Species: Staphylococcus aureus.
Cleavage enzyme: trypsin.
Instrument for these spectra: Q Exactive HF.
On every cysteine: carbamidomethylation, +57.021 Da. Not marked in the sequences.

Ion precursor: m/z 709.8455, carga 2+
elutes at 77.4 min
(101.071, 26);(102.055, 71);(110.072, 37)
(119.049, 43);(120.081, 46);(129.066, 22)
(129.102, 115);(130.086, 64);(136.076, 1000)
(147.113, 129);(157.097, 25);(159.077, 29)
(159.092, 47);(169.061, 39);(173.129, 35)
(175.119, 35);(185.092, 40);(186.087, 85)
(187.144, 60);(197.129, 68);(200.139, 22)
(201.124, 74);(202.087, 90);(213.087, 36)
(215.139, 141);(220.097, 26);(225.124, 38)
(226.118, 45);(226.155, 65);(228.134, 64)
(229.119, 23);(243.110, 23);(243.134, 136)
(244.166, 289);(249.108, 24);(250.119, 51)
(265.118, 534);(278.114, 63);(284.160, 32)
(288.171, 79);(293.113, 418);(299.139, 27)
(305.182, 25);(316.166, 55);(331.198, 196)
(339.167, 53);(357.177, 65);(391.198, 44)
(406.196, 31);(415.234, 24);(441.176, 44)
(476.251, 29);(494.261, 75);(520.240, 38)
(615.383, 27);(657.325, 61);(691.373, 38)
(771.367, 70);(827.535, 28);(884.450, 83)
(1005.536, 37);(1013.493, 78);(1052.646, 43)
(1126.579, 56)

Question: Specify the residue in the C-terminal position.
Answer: It is lysine (K).

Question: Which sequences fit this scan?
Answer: YEIELNYYSPK
Probability: 99%

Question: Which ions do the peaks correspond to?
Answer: 136.076 Y immonium, 265.118 a2, 293.113 b2, 244.166 y2, 331.198 y3, 215.139 internal EI-CO, 243.134 internal EI, 147.113 y1, 129.102 y1-H2O, 884.450 y7, 1013.493 y8, 494.261 y4, 102.055 E immonium, 771.367 y6, 226.155 y2-H2O, 357.177 internal ELN, 130.086 y1-NH3, 228.134 internal LN, 278.114 internal NY, 657.325 y5, 1126.579 y9, 339.167 internal ELN-H2O, 250.119 internal NY-CO, 441.176 internal NYY, 391.198 internal LNY, 185.092 internal SP, 520.240 internal ELNY, 225.124 internal EI-H2O, 406.196 b3, 476.251 y4-H2O, 157.097 internal SP-CO, 200.139 internal LN-CO

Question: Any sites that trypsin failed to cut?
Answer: Zero.

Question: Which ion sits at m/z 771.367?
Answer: The ion at m/z 771.367 is y6, corresponding to the last 6 residues (NYYSPK), charge 1+.

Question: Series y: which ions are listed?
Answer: y1, y2, y3, y4, y5, y6, y7, y8 and y9.

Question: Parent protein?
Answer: Beta-lactamase (blaZ, P00807), residues 156 to 166 (other genes whose proteins hold it: 16).